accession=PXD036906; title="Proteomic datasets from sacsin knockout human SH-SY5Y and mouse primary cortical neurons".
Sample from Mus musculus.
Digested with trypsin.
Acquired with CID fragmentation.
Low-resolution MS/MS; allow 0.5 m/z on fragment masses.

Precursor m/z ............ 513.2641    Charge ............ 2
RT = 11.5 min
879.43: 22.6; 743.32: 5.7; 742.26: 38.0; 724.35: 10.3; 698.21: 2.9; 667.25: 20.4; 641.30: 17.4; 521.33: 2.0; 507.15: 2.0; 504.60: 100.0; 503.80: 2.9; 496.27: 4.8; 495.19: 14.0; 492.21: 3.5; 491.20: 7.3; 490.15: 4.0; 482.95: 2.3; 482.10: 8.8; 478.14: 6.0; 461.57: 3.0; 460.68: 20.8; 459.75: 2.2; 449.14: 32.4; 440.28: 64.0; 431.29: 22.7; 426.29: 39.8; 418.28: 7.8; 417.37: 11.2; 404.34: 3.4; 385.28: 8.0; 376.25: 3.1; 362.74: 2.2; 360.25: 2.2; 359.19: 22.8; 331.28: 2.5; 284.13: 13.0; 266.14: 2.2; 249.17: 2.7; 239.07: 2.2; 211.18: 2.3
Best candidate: (tmt)-EPGQTHQ - probable
Mods: a TMT 6/10/11-plex tag on the N-terminus | Molecular formula: C40[13C]4H69N12[15N]O15 | Precursor error: -0.4 ppm | Matched intensity: 67% | Bonds covered: 4 of 6 | Protein match: Isoform 3 of Microtubule-associated protein 6 (Map6, Q7TSJ2-3) | Species: Mus musculus
Matched peaks: y2-H2O = 266.14, y2 = 284.13, a1 = 331.28, b1 = 359.19, b1+i = 360.25, y3 = 385.28, b6-H2O^2 = 431.29, b6^2 = 440.28, b3-H2O or y4-H2O = 495.19, p-H2O^2 = 504.60, b4 = 641.30, y6 = 667.25, b5-H2O = 724.35, b5 = 742.26, b5+i = 743.32, b6 = 879.43